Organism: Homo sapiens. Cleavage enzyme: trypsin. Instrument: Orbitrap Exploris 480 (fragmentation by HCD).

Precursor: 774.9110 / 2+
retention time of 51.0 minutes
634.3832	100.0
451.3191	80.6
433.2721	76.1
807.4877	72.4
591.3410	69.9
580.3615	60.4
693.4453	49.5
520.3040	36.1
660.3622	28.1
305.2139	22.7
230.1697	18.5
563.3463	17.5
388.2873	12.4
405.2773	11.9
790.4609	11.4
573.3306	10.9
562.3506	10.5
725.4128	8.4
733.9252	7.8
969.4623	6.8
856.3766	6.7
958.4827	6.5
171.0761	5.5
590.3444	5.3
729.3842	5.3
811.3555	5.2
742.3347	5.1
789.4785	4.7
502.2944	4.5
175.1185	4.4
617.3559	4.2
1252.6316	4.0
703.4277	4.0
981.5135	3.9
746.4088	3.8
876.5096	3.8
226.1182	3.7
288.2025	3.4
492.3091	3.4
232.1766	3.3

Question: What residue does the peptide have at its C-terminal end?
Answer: K, that is, lysine.

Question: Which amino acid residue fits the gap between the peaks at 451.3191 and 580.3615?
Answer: gap=129.0424; residue=glutamate (E); residue mass=129.0426

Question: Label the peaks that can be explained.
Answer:
m/z 451.3191: y1
m/z 580.3615: y2
m/z 693.4453: y3
m/z 807.4877: y4
m/z 958.4827: y5
m/z 433.2721: b1
m/z 520.3040: b2
m/z 591.3410: b3
m/z 742.3347: b4
m/z 856.3766: b5
m/z 969.4623: b6
m/z 562.3506: y2-H2O
m/z 789.4785: y4-H2O
m/z 790.4609: y4-NH3
m/z 502.2944: b2-H2O
m/z 573.3306: b3-H2O
m/z 405.2773: a1
m/z 492.3091: a2
m/z 563.3463: a3
m/z 305.2139: intact tag

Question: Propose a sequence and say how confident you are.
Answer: (tmtpro)-QSAC(triox)NLEK(tmtpro)
Estimated probability: 0.90

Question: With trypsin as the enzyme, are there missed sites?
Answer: No, none.

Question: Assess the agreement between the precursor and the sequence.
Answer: The theoretical m/z is 774.9128, which gives an error of -2.3 ppm.

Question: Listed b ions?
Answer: b1, b2, b3, b4, b5 and b6.